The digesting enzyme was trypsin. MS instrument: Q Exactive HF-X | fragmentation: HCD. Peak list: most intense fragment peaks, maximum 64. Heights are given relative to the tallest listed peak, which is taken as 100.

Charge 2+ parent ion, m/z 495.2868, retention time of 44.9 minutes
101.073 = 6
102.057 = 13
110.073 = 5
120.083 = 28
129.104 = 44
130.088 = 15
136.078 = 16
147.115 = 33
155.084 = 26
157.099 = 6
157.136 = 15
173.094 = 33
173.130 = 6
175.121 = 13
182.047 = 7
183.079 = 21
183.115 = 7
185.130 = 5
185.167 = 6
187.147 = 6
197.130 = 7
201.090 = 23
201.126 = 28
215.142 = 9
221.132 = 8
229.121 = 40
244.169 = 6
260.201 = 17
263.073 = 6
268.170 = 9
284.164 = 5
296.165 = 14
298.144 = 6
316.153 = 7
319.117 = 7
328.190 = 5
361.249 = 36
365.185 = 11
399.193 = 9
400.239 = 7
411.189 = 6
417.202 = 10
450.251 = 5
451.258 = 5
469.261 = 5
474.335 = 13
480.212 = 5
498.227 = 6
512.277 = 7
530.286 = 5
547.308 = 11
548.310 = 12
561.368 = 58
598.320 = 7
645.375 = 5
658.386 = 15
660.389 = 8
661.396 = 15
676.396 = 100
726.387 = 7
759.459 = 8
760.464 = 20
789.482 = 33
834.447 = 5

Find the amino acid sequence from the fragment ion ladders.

Precursor record: m/z 495.2868 | charge 2+ | neutral mass 988.559 Da.

Reading the y ions from the C-terminus, with water plus a proton (19.018) as the start:
y1 147.115: +128.097 = K
y2 260.201: +113.086 = L/I
y3 361.249: +101.048 = T
y4 474.335: +113.086 = L/I
y5 561.368: +87.033 = S
y6 676.396: +115.028 = D
y7 789.482: +113.086 = L/I
The last y ion falls 200.08 short of MH+, which corresponds to possibly A + E

So far the sequence reads <200.08>LDSLTLK, with masses in place of the unread parts. L is written for L/I.

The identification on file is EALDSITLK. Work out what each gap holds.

Gap 200.08 -> EA (200.080)
Calculated mass 988.544 Da; observed 988.559 Da.

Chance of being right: 99%
Ions assigned: 147.115: y1 | 260.201: y2 | 361.249: y3 | 474.335: y4 | 561.368: y5 | 676.396: y6 | 789.482: y7 | 201.090: b2 | 129.104: y1-H2O | 130.088: y1-NH3 | 658.386: y6-H2O | 183.079: b2-H2O | 296.165: b3-H2O | 411.189: b4-H2O | 498.227: b5-H2O | 102.057: a1 | 173.094: a2 | 157.136: int(AL-CO) | 173.130: int(SI-CO) | 183.115: int(SI-H2O) | 185.130: int(AL) | 187.147: int(IT-CO) | 197.130: int(IT-H2O) | 201.126: int(SI) | 215.142: int(IT) | 229.121: int(LD) | 298.144: int(LDS-H2O) | 316.153: int(LDS) | 417.202: int(DSIT)